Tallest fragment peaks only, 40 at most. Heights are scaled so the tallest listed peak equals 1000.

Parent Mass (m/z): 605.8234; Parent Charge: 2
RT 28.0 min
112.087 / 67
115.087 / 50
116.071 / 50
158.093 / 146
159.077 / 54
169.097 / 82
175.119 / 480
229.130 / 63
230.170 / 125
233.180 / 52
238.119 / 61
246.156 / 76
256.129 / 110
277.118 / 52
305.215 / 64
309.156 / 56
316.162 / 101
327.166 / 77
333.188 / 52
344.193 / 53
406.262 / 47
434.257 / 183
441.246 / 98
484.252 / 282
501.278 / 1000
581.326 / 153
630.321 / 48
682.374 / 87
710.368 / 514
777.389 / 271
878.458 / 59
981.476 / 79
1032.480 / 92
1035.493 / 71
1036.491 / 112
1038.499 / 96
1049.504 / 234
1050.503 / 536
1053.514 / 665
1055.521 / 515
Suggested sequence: (tmtpro)-EFEPASAR
Estimated confidence: very strong, 99%
Modified residues: a TMTpro tag on the N-terminus
Molecular formula: C47[13C]7H84N12[15N]2O17
Theoretical neutral mass: 1209.6314 Da
Backbone bonds with an ion: 6 of 7
Protein: Ubiquitin carboxyl-terminal hydrolase 39 (USP39, Q53GS9)
Location: 53-60
Observed mass: 1209.632 Da
Stretches of unproven order: P4-A5
Fragment assignments: y(5)+ at 501.278, b(3)+ at 710.368, y(1)+ at 175.119, y(5)-NH3+ at 484.252, y(7)+ at 777.389, b(1)+ at 434.257, b(2)+ at 581.326, y(1)-NH3+ at 158.093, int(PAS) at 256.129, y(3)-NH3+ at 316.162, a(3)+ at 682.374, int(PA) at 169.097, int(PASA) at 327.166, y(2)+ at 246.156, imm. R-NH3 at 112.087, intact tag at 305.215, y(2)-NH3+ at 229.130, int(PAS-H2O) at 238.119, b(5)+ at 878.458, int(AS) at 159.077, int(FE) at 277.118, y(3)+ at 333.188, y(6)+ at 630.321, a(1)+ at 406.262

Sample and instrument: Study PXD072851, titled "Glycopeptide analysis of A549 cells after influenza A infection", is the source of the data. Cells lysed in strong lysis buffer, trypsin digestion, TMT labelling, glycopeptide enrichment with phenylboronic acid beads (glyco proteome), off-line pre-fractionation, nano-LC-MS/MS on Orbitrap (Q Exactive Plus / Exploris 480). Recorded for this sample: organism: Homo sapiens; influenza A virus; strain: A549; material: cells; fraction: F13. Protein digestion was performed with trypsin. These are HCD spectra.